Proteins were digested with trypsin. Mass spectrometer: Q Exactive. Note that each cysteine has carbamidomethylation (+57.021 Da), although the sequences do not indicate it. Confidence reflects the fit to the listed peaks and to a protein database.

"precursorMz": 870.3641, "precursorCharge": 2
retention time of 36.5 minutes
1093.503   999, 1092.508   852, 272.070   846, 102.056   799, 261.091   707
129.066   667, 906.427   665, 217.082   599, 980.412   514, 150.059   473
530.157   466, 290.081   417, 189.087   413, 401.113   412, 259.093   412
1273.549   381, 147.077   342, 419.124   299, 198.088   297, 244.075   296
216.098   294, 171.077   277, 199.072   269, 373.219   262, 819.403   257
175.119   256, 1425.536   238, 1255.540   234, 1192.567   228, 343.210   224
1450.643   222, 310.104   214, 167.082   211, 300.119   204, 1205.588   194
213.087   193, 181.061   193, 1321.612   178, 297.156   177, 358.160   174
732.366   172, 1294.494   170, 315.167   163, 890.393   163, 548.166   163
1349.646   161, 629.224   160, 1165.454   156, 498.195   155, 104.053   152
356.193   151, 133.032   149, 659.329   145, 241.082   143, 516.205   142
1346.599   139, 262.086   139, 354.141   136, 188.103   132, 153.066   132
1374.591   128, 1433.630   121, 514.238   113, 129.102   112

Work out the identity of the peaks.
1093.503 = y10+, 272.070 = b2-H2O+, 102.056 = a1+, 261.091 = y2-H2O+, 217.082 = int(SE), 980.412 = y9+, 150.059 = y1+, 530.157 = b4-H2O+, 290.081 = b2+, 189.087 = int(TS), 401.113 = b3-H2O+, 259.093 = int(EE), 1273.549 = b11+, 419.124 = b3+, 171.077 = int(TS-H2O), 199.072 = int(SE-H2O), 1255.540 = b11-H2O+, 1192.567 = y11+, 1450.643 = y13+, 1321.612 = y12+, 358.160 = int(EEV), 548.166 = b4+, 629.224 = b5-H2O+, 104.053 = imm(M), 241.082 = int(EE-H2O), 1346.599 = a12+, 262.086 = a2+, 1374.591 = b12+, 1433.630 = y13-NH3+

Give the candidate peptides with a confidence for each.
ECEEVIRNGGETSEM
Est. probability: 99%

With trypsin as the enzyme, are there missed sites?
No cut occurred after R7, so the count is 1.

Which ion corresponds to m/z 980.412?
The ion at m/z 980.412 is y9+, corresponding to the last 9 residues (RNGGETSEM), charge 1+.